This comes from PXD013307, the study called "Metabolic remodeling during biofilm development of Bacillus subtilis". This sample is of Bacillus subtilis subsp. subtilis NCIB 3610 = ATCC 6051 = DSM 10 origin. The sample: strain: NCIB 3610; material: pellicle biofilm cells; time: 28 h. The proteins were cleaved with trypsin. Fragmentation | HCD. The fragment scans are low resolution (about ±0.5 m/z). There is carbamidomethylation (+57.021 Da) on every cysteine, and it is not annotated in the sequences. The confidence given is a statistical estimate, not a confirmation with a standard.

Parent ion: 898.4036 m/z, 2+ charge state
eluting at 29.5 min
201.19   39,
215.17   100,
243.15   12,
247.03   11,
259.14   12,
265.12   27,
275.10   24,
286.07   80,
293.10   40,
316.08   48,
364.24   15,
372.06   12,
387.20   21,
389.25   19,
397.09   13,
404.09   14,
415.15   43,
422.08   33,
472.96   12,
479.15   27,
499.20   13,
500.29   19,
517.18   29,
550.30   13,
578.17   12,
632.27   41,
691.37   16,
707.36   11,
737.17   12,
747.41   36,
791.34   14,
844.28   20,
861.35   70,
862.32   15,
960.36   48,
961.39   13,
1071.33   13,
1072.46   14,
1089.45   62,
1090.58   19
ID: VDAEYEEVNDDQNKK 99%
Modifications: none | Chemical formula: C74H114N20O32 | Precursor mass error: +1.0 ppm | Explained intensity: 69% | Cleavages seen: 12 of 14 | Protein's organism: Bacillus subtilis | Observed mass: 1794.793 Da | Cleavage: one end was not made by the enzyme | Residues the ladder does not order: V1-D2
Interpreted peaks:
b2 215.17
b3 286.07
y7 861.35
y9 1089.45
y8 960.36
b4 415.15
y5 632.27
y6 747.41
y4 517.18
y2 275.10
a4 387.20
y7-NH3 844.28
y3 389.25
y4-NH3 500.29
y9 isotope 1090.58
y11++ 691.37
y7 isotope 862.32
y13++ 791.34
y9-NH3 1072.46
b4-H2O 397.09
y4-H2O 499.20
y8 isotope 961.39
b5 578.17
b6 707.36